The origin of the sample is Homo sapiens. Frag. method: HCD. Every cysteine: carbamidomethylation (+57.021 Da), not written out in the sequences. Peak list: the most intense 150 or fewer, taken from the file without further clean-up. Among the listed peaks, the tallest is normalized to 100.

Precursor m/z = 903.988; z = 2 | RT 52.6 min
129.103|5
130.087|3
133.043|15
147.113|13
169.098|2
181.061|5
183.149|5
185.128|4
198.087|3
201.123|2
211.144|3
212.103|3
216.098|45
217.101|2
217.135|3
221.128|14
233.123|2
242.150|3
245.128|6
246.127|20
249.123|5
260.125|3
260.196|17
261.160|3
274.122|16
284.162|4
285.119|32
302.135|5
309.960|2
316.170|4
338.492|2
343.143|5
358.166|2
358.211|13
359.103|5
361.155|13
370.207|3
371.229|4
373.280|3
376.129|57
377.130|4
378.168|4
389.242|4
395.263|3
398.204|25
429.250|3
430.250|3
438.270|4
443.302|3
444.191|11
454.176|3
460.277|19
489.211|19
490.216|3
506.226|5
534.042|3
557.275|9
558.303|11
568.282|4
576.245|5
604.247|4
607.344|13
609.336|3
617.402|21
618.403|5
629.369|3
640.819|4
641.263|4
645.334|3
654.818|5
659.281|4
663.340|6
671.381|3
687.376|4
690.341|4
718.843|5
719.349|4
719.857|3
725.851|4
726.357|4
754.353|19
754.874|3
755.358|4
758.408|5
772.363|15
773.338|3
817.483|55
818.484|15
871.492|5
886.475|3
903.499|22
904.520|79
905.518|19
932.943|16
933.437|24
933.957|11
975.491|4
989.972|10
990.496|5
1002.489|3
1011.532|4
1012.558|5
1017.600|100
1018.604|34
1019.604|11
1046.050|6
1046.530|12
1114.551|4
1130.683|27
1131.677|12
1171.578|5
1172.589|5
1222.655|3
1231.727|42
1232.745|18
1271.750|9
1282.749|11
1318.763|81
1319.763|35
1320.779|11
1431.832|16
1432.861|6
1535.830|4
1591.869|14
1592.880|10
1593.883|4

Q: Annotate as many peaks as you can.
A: 1017.600: y9; 1318.763: y12; 376.129: b3; 817.483: y7; 216.098: b2; 1231.727: y11; 1319.763: y12 isotope; 1018.604: y9 isotope; 1130.683: y10; 246.127: internal-CL-CO; 489.211: b4; 460.277: y4; 260.196: y2; 274.122: internal-CL; 1431.832: y13; 818.484: y7 isotope; 772.363: b7-H2O; 133.043: immonium C(cam); 1591.869: y14; 147.113: y1; 607.344: y5; 358.211: internal-PLF; 361.155: internal-CLS; 1131.677: y10 isotope; 1019.604: y9 2nd isotope; 1592.880: y14 isotope; 990.496: b9; 129.103: y1-H2O; 359.103: b3-NH3; 343.143: internal-CLS-H2O; 576.245: b5; 183.149: internal-PL-CO; 1593.883: y14 2nd isotope; 389.242: y3; 659.281: b6-H2O; 371.229: y3-H2O; 377.130: b3 isotope; 429.250: internal-PLFA; 490.216: b4 isotope; 671.381: internal-PLFAEL; 211.144: internal-PL; 130.087: y1-NH3; 261.160: internal-LF; 198.087: b2-H2O; 201.123: internal-LS; 217.101: b2 isotope

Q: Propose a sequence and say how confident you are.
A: SQCLSTIISPLFAELK 99%

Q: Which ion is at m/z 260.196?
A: That's y2 at m/z 260.196, in other words the last 2 residues (LK), charge 1+.

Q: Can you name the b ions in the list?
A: b2, b3, b4, b5 and b9.

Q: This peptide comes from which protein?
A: Serine/threonine-protein kinase 24 (STK24, Q9Y6E0), residues 373 to 388.